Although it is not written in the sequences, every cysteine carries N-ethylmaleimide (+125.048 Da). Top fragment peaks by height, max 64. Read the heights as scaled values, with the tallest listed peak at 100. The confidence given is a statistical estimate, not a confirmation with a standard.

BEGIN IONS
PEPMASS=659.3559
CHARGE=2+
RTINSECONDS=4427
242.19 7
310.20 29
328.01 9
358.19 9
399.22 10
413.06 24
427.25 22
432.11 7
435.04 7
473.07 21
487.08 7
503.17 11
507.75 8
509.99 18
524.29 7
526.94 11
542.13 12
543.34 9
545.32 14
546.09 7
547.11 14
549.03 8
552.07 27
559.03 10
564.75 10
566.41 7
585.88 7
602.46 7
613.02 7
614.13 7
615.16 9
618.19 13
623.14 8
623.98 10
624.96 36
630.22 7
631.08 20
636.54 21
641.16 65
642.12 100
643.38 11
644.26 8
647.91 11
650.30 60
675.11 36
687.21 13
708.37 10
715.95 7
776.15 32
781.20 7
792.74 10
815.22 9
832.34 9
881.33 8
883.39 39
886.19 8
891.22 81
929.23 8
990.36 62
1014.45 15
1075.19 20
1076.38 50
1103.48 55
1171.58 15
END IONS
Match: LTIVDTGADWVK
Conf.: very high
Mods: none
Monoisotopic mass: 1316.6976 Da
Mass error: -0.3 ppm
Bonds covered: 9 of 11
Precursor neutral mass: 1316.697 Da
Explained peaks: y8 891.22 | y9 990.36 | prec-H2O^2 650.30 | y10 1103.48 | y6 675.11 | y7 776.15 | b3-H2O 310.20 | y10^2 552.07 | b4 427.25 | b11 1171.58 | y4 547.11 | y5 618.19 | b5 542.13 | b6 643.38 | a4 399.22 | b3 328.01 | b9 886.19 | y3 432.11 | b5-H2O 524.29

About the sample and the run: enzyme=trypsin. Note that the data were acquired on Orbitrap Fusion Lumos with CID fragmentation. MS2 resolution: low (0.5 m/z tolerance).